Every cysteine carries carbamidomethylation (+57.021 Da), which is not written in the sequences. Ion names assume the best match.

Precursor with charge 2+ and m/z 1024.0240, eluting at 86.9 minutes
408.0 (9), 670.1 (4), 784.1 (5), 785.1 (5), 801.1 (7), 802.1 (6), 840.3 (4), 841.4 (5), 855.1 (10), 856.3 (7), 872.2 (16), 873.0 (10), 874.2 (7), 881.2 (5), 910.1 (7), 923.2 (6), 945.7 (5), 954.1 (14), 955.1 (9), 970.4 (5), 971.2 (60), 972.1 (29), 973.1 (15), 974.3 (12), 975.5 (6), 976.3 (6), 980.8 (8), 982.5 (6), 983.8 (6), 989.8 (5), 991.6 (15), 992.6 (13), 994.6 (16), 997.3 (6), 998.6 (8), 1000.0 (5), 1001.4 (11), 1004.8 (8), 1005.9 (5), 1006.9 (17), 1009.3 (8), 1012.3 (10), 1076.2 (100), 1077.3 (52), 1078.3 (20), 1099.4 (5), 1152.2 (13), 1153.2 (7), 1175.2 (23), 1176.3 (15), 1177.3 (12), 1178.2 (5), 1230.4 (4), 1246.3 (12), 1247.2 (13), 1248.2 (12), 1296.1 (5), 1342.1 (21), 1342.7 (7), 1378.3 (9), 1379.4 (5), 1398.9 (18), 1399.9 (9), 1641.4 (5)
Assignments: y3 (408.0), y9 (1076.2), y10 (1175.2), y11 (1246.3), b6 (670.1), b7 (801.1), b8 (872.2), b9 (971.2), b7-NH3 (784.1), b8-NH3 (855.1), b9-NH3 (954.1), b8 M+1 (873.0), b9-NH3 M+1 (955.1), b9 M+1 (972.1), y9 M+1 (1077.3), y10 M+1 (1176.3)
Candidate: NLEEALMAVPDLETINFK, probability 90%
Modifications: none; Molecular formula: C91H147N21O30S; Calculated monoisotopic mass: 2046.0343 Da; Error: -0.4 ppm; Intensity explained: 47%; Cleavages seen: 5 of 17; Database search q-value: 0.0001

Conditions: The sample was digested using trypsin. Ion dissociation was performed by CID. Fragment tolerance: 0.5 m/z.